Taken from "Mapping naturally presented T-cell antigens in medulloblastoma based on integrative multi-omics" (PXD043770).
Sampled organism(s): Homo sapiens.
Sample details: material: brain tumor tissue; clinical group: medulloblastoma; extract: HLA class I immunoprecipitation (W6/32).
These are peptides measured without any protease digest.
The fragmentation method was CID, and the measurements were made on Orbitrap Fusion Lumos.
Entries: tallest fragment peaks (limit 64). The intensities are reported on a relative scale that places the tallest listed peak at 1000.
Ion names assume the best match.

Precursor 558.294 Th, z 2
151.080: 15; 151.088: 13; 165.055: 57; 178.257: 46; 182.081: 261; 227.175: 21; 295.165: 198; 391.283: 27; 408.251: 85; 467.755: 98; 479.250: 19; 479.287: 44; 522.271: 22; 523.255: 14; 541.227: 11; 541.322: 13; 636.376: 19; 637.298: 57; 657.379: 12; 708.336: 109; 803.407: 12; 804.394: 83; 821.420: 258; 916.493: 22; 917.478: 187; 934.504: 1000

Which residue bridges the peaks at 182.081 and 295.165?
Delta = 113.084; match: leucine or isoleucine (L/I) (residue mass 113.084).

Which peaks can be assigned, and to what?
182.081 y(1), 295.165 y(2), 408.251 y(3), 479.287 y(4), 522.271 b(4), 637.298 b(5), 708.336 b(6), 821.420 b(7), 934.504 b(8), 803.407 b(7)-18, 804.394 b(7)-17, 916.493 b(8)-18, 917.478 b(8)-17, 227.175 int. LL

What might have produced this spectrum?
FLFNDALLY (99%)

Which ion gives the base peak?
For m/z 934.504, the assignment is b(8): the first 8 residues (FLFNDALL), charge 1+.

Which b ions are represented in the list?
b4, b5, b6, b7 and b8.